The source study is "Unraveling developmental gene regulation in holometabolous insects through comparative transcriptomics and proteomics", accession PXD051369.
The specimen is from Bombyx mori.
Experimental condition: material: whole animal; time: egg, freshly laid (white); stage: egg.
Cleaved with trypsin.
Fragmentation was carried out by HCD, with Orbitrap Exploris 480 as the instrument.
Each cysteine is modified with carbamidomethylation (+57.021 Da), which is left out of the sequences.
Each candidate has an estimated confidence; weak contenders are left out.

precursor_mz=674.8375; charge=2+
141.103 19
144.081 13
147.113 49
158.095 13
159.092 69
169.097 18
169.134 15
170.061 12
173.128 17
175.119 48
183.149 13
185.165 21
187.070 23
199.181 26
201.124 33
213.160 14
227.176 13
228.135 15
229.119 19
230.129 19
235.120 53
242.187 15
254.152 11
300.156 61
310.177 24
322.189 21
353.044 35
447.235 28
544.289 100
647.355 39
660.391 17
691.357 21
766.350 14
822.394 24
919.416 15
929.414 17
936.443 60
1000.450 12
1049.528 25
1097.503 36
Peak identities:
m/z 147.113: y1
m/z 310.177: y2
m/z 447.235: y3
m/z 544.289: y4
m/z 691.357: y5
m/z 822.394: y6
m/z 936.443: y7
m/z 1049.528: y8
m/z 187.070: b2
m/z 300.156: b3
m/z 919.416: y7-NH3
Suggested sequence: ADLLNMFPHYK
Est. probability: 0.99
Error: -3.0 ppm
Explained intensity: 39%
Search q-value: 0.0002
Taxon: Bombyx mori
Likely co-fragmented peptide: TVQNAVITVPAYFNDSQR (3+, m/z 675.01): y1 175.119, b2 201.124, y6 766.350, y7 929.414, y8 1000.450, y9 1097.503